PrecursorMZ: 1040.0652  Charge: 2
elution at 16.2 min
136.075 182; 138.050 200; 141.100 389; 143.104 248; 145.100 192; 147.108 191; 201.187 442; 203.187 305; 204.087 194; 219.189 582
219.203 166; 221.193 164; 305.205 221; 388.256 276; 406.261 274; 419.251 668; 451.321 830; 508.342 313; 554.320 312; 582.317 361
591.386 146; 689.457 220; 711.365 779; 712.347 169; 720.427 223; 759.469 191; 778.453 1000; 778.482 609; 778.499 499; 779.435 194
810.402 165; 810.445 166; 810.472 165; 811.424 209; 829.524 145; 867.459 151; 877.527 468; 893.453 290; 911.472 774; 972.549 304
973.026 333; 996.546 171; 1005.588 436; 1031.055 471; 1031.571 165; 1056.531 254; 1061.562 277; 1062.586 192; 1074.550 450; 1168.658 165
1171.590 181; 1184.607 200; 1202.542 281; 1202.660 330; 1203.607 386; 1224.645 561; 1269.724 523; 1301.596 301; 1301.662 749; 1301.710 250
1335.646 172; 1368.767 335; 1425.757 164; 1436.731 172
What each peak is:
451.321 → y1
778.453 → y4
877.527 → y5
1005.588 → y6
1168.658 → y7
1269.724 → y8
1368.767 → y9
419.251 → b1
582.317 → b2
711.365 → b3
810.445 → b4
911.472 → b5
1074.550 → b6
1301.662 → b8
893.453 → b5-H2O
1056.531 → b6-H2O
1184.607 → b7-H2O
554.320 → a2
1031.055 → parent-H2O++
1031.571 → parent-NH3++
136.075 → imm. Y
Peptide: [iTRAQ8plex]-NYEVTYQVPTEK[iTRAQ8plex] [99%]
Theoretical neutral mass: 2078.1145 Da; Measured neutral mass: 2078.116 Da

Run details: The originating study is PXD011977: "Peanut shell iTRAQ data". The sample was obtained from Arachis hypogaea. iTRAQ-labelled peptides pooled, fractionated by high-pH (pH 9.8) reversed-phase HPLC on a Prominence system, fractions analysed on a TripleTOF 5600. The sample: run type: fraction series; material: shell; extract: high-pH reversed-phase peptide fraction; itraq channels: mixed treatment conditions. The protease here was trypsin. MS used: TripleTOF 5600.